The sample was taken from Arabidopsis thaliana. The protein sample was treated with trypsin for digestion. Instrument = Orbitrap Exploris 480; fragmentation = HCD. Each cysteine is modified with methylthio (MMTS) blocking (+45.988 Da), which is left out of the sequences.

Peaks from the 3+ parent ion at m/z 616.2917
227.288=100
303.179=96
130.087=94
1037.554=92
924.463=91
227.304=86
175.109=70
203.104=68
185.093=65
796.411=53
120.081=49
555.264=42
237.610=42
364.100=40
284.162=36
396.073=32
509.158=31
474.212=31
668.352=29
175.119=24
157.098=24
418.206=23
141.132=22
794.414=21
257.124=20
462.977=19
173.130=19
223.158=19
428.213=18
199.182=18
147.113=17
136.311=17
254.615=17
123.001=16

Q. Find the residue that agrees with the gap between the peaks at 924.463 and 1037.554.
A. The gap amounts to 113.091; the matching residue is leucine or isoleucine (L/I) at residue mass 113.084.

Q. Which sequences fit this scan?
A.
- TTVCDMIIQQLHDQR | confident, 99%

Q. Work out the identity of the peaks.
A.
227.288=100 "?"
303.179=96 "y(2)+"
130.087=94 "?"
1037.554=92 "y(8)+"
924.463=91 "y(7)+"
227.304=86 "?"
175.109=70 "a(2)+"
203.104=68 "b(2)+"
185.093=65 "b(2)-H2O+"
796.411=53 "y(6)+"
120.081=49 "?"
555.264=42 "y(4)+"
237.610=42 "?"
364.100=40 "int(VCD)"
284.162=36 "b(3)-H2O+"
396.073=32 "int(CDM)"
509.158=31 "int(CDMI)"
474.212=31 "?"
668.352=29 "y(5)+"
175.119=24 "y(1)+"
157.098=24 "?"
418.206=23 "y(3)+"
141.132=22 "?"
794.414=21 "?"
257.124=20 "int(QQ)"
462.977=19 "?"
173.130=19 "?"
223.158=19 "?"
428.213=18 "?"
199.182=18 "?"
147.113=17 "?"
136.311=17 "?"
254.615=17 "?"
123.001=16 "?"

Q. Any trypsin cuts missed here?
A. Zero.

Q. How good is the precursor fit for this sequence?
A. The calculated m/z equals 616.2918; accordingly, the error equals -0.2 ppm.

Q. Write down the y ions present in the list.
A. y1, y2, y3, y4, y5, y6, y7 and y8.

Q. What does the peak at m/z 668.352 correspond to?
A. The peak at m/z 668.352 is y(5)+: the last 5 residues (LHDQR), charge 1+.